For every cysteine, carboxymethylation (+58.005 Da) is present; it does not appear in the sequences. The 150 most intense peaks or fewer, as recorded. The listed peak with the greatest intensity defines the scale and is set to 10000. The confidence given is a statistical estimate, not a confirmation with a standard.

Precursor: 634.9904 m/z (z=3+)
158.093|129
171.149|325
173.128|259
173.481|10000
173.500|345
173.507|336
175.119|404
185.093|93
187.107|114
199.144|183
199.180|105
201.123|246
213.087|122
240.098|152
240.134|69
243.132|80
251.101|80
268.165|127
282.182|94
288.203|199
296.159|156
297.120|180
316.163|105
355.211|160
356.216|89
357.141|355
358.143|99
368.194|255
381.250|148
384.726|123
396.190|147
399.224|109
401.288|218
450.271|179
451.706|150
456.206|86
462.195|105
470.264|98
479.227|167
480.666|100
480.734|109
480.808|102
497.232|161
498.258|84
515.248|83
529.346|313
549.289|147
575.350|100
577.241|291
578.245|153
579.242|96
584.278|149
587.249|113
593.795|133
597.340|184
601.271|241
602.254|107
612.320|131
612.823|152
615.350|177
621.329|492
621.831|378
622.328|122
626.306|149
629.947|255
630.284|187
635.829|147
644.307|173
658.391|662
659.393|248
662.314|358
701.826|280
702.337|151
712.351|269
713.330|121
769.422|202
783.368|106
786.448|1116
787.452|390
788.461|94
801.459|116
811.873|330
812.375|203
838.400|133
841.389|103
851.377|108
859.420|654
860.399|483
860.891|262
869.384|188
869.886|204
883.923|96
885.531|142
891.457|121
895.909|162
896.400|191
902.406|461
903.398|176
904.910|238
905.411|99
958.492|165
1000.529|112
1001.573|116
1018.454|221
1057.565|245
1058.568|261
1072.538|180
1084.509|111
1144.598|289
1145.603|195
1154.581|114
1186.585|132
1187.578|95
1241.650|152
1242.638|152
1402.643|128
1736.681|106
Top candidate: EQGVTFPSGDVQEQLIR (very high)
Formula: C82H131N23O29
Theoretical neutral mass: 1901.9483 Da
Precursor error: +0.6 ppm
Backbone bonds with an ion: 11 of 16
Residues the ladder does not order: E1-T5, G9-D10
Peak identities: 158.093 y1-NH3 | 175.119 y1 | 240.098 b2-H2O | 288.203 y2 | 297.120 b3-H2O | 357.141 internal PSGD | 358.143 internal PSGD 13C | 384.726 y6-H2O++ | 396.190 b4-H2O | 401.288 y3 | 456.206 internal PSGDV | 497.232 b5-H2O | 515.248 b5 | 529.346 y4 | 612.320 y11-H2O++ | 612.823 y11-NH3++ | 621.329 y11++ | 621.831 y11++ 13C | 622.328 y11++ 13C2 | 644.307 b6-H2O | 658.391 y5 | 659.393 y5 13C | 662.314 b6 | 769.422 y6-NH3 | 786.448 y6 | 787.452 y6 13C | 788.461 y6 13C2 | 1018.454 b10 | 1057.565 y9 | 1058.568 y9 13C | 1144.598 y10 | 1145.603 y10 13C | 1241.650 y11
Apparently also in the isolation window: VVTVFSVADGYSENNVFYGHHAK/4 at m/z 635.81, with 199.144 b2 | 355.211 y3 | 549.289 y5 | 712.351 y6 | 859.420 y7 | 958.492 y8 | 1072.538 y9 | 1186.585 y10 | 1402.643 y12

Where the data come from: The specimen is from Sus scrofa. Vocal fold dECM made by NaCl lysis, nuclease and isopropanol washes, then cryomilling. Lysates run as a single stacking gel band, reduced with DTT, alkylated with iodoacetic acid, trypsin digested. Nano-LC C18 3 h gradient, Orbitrap Fusion, HCD top speed. Sample details: material: vocal fold; treatment: decellularized. Cleaved with trypsin. Instrument | Orbitrap Fusion.